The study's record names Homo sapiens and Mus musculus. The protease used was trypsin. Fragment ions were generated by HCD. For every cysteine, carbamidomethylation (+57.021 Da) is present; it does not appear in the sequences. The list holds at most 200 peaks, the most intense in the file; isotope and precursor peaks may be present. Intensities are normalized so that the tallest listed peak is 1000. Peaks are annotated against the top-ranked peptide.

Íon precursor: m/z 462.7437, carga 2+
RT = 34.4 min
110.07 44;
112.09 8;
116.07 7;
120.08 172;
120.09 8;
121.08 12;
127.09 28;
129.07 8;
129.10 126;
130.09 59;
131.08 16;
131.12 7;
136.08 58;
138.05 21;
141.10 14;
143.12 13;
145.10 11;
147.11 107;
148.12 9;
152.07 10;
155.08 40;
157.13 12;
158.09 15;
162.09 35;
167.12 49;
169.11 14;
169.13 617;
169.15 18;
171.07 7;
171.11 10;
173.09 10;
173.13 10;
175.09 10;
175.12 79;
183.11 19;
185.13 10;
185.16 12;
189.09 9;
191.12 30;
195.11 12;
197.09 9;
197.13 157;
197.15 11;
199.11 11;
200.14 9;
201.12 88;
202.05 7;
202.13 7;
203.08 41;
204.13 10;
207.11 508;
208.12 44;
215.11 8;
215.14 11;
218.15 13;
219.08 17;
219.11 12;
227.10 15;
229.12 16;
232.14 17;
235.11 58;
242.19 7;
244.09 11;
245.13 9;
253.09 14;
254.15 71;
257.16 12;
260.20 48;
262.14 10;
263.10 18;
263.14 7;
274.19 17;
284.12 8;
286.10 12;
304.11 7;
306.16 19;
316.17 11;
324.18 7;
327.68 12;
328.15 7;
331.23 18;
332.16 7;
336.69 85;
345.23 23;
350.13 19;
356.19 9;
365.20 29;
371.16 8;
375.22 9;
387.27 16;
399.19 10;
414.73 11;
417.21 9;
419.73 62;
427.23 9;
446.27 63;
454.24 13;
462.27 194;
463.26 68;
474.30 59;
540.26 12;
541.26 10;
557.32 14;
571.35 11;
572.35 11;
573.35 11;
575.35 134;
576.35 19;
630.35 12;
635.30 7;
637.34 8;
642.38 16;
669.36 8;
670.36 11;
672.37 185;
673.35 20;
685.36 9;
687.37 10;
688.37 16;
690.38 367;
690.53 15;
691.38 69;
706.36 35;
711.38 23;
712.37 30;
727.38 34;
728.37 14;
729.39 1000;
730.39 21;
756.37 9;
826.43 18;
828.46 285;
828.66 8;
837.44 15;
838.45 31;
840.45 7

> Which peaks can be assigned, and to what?
175.12 y1 | 274.19 y2 | 387.27 y3 | 474.30 y4 | 575.35 y5 | 690.38 y6 | 837.44 y7 | 235.11 b2 | 350.13 b3 | 158.09 y1-NH3 | 257.16 y2-NH3 | 672.37 y6-H2O | 673.35 y6-NH3 | 336.69 y6-H2O++ | 207.11 a2 | 286.10 int DTS-H2O | 304.11 int DTS | 112.09 immonium R-NH3 | 120.08 immonium F | 121.08 immonium F M+1 | 208.12 a2 M+1 | 576.35 y5 M+1 | 691.38 y6 M+1

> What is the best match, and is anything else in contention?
{"SFDTSLVR": "99%"}

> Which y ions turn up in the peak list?
y1, y2, y3, y4, y5, y6 and y7.